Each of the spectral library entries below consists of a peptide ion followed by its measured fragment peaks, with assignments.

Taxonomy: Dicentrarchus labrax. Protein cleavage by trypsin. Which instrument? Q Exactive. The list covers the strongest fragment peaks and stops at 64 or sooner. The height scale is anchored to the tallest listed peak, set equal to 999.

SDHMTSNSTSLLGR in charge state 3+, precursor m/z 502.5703
104.053	331	Imm-M
110.072	263	Imm-H
112.087	56	Imm-R-NH3
115.051	42	?
115.087	50	?
116.071	110	?
120.081	168	?
125.071	44	?
129.102	295	?
136.076	43	?
143.082	87	?
147.113	94	?
149.074	76	?
153.066	56	?
156.076	51	?
157.061	45	?
158.092	81	y1-NH3
161.092	105	int TS-CO
169.134	43	?
171.076	102	int TS-H2O
173.129	211	int SL-CO
175.119	304	y1
184.071	46	int SN-H2O
189.087	69	int TS
199.181	77	?
201.123	94	int SL
202.083	70	int SN
215.114	92	y2-NH3
226.155	67	?
232.140	280	y2
243.080	53	?
244.165	263	?
260.106	44	?
269.106	61	int HM
299.061	59	?
322.114	136	b3-H2O
328.198	90	y3-NH3
340.125	318	b3
345.224	633	y3
360.236	46	?
412.652	44	?
442.748	50	?
443.170	44	a4
458.309	420	y4
471.165	136	b4
527.331	47	y5-H2O
545.341	999	y5
554.203	93	b5-H2O
572.213	125	b5
623.224	72	?
641.232	78	b6-H2O
646.388	265	y6
659.244	78	b6
697.400	118	?
733.419	112	y7
755.274	83	b7-H2O
762.426	53	?
773.288	98	b7
776.377	57	?
787.080	50	?
790.386	46	?
818.396	49	?
842.303	67	b8-H2O
860.319	66	b8
Conf.: 0.99

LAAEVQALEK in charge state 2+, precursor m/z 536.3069
84.045	76	Imm-E-H2O
84.081	205	Imm-K-NH3
86.097	999	Imm-L/I
87.056	31	?
88.040	41	?
101.071	52	Imm-Q
102.056	61	Imm-E
110.072	226	?
120.081	410	?
129.102	240	y1-H2O
130.086	84	y1-NH3
136.076	48	?
144.066	58	?
147.113	174	y1
149.045	27	?
157.134	231	a2
166.061	29	?
167.056	79	?
173.092	28	?
175.119	49	?
176.107	154	?
185.128	249	b2
185.165	35	?
187.144	31	?
189.087	83	?
195.087	27	?
199.071	31	?
201.087	51	?
201.123	27	?
215.139	30	?
216.098	40	?
217.082	48	?
221.129	77	?
223.155	55	?
226.118	39	?
228.134	28	?
234.145	36	?
239.095	34	?
244.093	38	?
251.150	73	?
256.165	43	b3
262.139	104	?
299.062	245	?
300.155	41	int AEV
312.155	79	?
330.166	44	?
344.976	27	?
348.188	54	?
359.029	41	?
364.233	46	?
366.177	49	?
377.166	55	?
389.239	27	y3
415.035	64	?
460.276	52	y4
461.270	27	?
479.261	27	?
490.251	61	?
517.281	38	?
588.335	39	y5
627.311	64	?
687.405	85	y6
740.394	37	?
887.480	54	y8
Conf.: 0.99

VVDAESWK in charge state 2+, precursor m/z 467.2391
70.066	71	?
72.081	999	Imm-V
74.061	14	?
84.045	42	Imm-E-H2O
84.081	58	Imm-K-NH3
86.097	299	?
87.056	33	?
92.486	15	?
101.071	26	?
102.055	46	Imm-E
110.072	30	?
112.087	12	?
120.081	149	?
128.107	13	?
129.102	92	y1-H2O
130.086	51	y1-NH3
136.076	70	?
141.066	61	?
143.118	13	?
147.113	85	y1
158.092	17	?
159.076	93	int DA-CO
159.092	38	Imm-W
171.149	483	a2
173.128	461	?
175.119	74	?
185.165	130	?
187.071	53	int DA
199.144	91	b2
201.123	259	?
203.103	19	?
213.160	43	?
215.139	13	?
229.118	59	?
231.098	23	?
233.165	25	?
242.150	14	?
245.077	14	?
260.197	19	?
274.119	13	int SW
300.192	15	?
304.161	12	?
316.114	22	int DAE
333.192	68	y2
335.150	53	?
370.245	14	?
385.135	27	?
388.182	17	?
403.145	31	int DAES
405.210	46	?
420.224	66	y3
476.282	18	?
504.277	98	?
547.318	12	?
549.268	17	y4
571.212	14	?
615.311	16	?
620.304	38	y5
633.320	134	?
650.292	12	?
721.330	32	?
732.387	101	?
735.330	118	y6
834.398	19	y7
Conf.: 0.99